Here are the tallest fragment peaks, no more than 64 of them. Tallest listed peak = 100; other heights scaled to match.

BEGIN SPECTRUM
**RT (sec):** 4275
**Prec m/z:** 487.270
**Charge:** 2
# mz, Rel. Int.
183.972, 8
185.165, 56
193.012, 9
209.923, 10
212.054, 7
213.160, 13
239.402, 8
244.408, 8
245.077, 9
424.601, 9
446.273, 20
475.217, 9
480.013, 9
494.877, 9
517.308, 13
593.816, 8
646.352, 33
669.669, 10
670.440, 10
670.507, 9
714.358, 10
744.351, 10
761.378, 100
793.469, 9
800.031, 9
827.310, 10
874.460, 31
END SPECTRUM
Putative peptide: VLDEASALR
Certainty: very high
Next best: nothing close
Chemical formula: C41H72N12O15 | Calculated monoisotopic mass: 972.5240 Da | Bonds covered: 5 of 8 | Protein match: C_GCAxxG_C_C family protein (CT0642, Q8KEP4)
Fragment ions: 185.165: a(2), 213.160: b(2), 245.077: int DE, 446.273: y(4), 517.308: y(5), 646.352: y(6), 744.351: y(7)-NH3, 761.378: y(7), 874.460: y(8)

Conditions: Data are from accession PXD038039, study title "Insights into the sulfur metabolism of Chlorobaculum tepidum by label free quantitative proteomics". The sample comes from Chlorobaculum tepidum TLS. Experimental condition: material: whole cell lysate; time: 20 hours post incubation. Proteins were proteolysed with trypsin. The fragments were produced by HCD.